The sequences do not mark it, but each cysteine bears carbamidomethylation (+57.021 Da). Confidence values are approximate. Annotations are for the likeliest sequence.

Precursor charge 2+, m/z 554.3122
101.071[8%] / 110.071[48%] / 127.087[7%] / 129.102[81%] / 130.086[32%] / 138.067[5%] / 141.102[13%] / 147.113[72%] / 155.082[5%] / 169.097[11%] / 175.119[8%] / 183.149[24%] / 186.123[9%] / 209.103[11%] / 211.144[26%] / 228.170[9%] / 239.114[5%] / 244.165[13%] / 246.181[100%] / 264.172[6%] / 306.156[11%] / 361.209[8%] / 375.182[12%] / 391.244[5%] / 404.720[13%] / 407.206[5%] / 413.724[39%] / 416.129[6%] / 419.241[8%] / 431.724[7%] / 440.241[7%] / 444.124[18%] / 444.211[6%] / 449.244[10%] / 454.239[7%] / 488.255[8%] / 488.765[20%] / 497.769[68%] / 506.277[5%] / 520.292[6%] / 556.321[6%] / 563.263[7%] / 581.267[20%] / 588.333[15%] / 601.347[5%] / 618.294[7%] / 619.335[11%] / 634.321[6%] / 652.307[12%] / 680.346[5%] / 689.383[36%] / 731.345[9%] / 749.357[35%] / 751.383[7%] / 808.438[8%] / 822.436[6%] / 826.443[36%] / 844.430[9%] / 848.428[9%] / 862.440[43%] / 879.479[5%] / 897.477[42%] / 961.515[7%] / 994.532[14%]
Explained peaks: {"147.113": "y1", "246.181": "y2", "361.209": "y3", "588.333": "y5", "689.383": "y6", "826.443": "y7", "413.724": "y7^2", "897.477": "y8", "449.244": "y8^2", "994.532": "y9", "497.769": "y9^2", "211.144": "b2", "419.241": "b4", "520.292": "b5", "862.440": "b8", "431.724": "b8^2", "961.515": "b9", "129.102": "y1-H2O", "130.086": "y1-NH3", "228.170": "y2-H2O", "808.438": "y7-H2O", "404.720": "y7-H2O^2", "440.241": "y8-H2O^2", "488.765": "y9-H2O^2", "264.172": "b3-H2O", "601.347": "b6-H2O", "844.430": "b8-H2O", "183.149": "a2", "391.244": "a4", "141.102": "int PA-CO", "169.097": "int PA", "209.103": "int AH", "239.114": "int HT", "306.156": "int PAH", "407.206": "int PAHT", "444.211": "int TVQD", "101.071": "Q immonium", "110.071": "H immonium"}
Possible peptides:
#1 LPAHTVQDVK, probability 99%
Monoisotopic mass: 1106.6084 Da
Matched intensity: 78%
Backbone bonds with an ion: 8 of 9
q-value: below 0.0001
Observed mass: 1106.610 Da
Residues the ladder does not order: V6-Q7

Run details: Digestion enzyme: trypsin. What were the spectra measured on? Orbitrap Exploris 480.